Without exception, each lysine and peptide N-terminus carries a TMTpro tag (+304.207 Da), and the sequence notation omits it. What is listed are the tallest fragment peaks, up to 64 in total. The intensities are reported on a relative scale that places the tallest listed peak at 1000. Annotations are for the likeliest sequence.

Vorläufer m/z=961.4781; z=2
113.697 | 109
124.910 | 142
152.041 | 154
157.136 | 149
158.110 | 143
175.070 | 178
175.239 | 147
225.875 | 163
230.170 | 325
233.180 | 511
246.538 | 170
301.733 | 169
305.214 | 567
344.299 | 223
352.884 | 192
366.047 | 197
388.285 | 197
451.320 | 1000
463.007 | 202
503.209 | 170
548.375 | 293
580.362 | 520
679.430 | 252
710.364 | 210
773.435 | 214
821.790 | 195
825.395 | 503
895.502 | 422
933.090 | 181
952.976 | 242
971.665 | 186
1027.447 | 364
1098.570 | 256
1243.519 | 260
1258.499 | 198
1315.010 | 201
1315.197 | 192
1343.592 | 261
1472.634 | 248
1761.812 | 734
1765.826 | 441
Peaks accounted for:
451.32 → y1
305.21 → whole tag
580.36 → y2
825.40 → b6
895.50 → y5
1027.45 → b8
1243.52 → b10
679.43 → y3
710.36 → b5
Top candidate: SSSGSDSDSEVEK
ID confidence: 99%
PTMs: only the fixed ones
Chemical formula: C65[13C]14H130N16[15N]4O34
Error: +0.4 ppm
Matched intensity: 36%
Backbone bonds with an ion: 6 of 12
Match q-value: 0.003
Taxon: Mus musculus
Precursor neutral mass: 1920.942 Da
Specificity: one end was not made by the enzyme
Residues the ladder does not order: S1-S5, S7-D8, S9-E10

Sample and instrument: The sample is from Mus musculus. Recorded for this sample: strain: C57BL/6J; genotype: wild type; mixed in run: ages 6, 15, 24 and 30 months. The proteins underwent trypsin digestion. Instrument of acquisition: Orbitrap Fusion Lumos.